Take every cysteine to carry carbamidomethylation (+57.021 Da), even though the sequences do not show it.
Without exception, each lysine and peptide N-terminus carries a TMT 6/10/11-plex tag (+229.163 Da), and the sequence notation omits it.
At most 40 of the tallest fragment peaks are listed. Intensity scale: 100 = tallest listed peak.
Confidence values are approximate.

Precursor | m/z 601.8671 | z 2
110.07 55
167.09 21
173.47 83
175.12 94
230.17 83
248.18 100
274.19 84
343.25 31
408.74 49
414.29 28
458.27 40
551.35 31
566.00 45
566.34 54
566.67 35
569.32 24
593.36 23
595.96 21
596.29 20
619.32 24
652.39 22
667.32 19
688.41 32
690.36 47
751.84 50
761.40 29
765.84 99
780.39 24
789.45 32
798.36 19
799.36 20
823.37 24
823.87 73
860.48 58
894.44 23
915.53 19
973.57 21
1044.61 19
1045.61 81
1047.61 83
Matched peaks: 175.12 is y1, 652.39 is y5, 789.45 is y6, 860.48 is y7, 343.25 is b1, 414.29 is b2, 551.35 is b3, 688.41 is b4, 408.74 is b5²⁺, 915.53 is b6, 458.27 is b6²⁺, 593.36 is parent-NH3²⁺, 110.07 is Imm-H, 230.17 is tag ion
Call: LAHHQVIR, probability 99%
Formula: C51[13C]4H92N17[15N]O12
Theoretical neutral mass: 1201.7247 Da
Explained intensity: 34%
Bond coverage: 7 of 7
Protein's organism: Chaetomium thermophilum
Measured neutral mass: 1201.720 Da
Residues whose order the peaks leave open: none

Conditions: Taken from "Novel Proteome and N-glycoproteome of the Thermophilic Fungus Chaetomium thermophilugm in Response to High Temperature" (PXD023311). Species sampled: Thermochaetoides thermophila. Recorded for this sample: strain: CGMCC 3.17990; material: mycelium; medium: CCM medium; time: 3 days growth; temperature: 30, 50 and 55 °C mixed in one TMT set; fraction: 5. Proteins were digested with trypsin. Spectra were acquired by HCD fragmentation; the instrument was Q Exactive Plus.